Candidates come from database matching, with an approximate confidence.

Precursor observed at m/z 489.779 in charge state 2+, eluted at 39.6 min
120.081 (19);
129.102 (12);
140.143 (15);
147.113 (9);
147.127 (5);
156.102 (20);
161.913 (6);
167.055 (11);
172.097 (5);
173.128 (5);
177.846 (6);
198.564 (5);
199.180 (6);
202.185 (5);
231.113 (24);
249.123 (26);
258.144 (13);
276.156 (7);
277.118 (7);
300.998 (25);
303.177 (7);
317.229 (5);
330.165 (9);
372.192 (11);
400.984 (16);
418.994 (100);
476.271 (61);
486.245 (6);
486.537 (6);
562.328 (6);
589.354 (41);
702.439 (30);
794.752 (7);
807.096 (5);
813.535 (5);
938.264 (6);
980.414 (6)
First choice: EFLIK[+72.0211]EK (favoured); FELLTVEK (outside chance)
Assignments for the first candidate: 147.11 = y1 +K, 276.16 = y2 +E, 476.27 = y3 +K[+72.0211], 589.35 = y4 +I, 702.44 = y5 +L, 277.12 = b2 +EF, 129.10 = y1-H2O, 258.14 = y2-H2O, 372.19 = b3-H2O, 249.12 = a2, 330.17 = int. K[+72.0211]E, 120.08 = immonium F

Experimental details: Derived from Frankliniella sp. BIOUG14947-G11. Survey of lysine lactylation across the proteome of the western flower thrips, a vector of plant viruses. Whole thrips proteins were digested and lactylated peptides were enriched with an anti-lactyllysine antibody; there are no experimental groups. Proteolysis: trypsin. The fragmentation method was HCD, and the measurements were made on Q Exactive HF.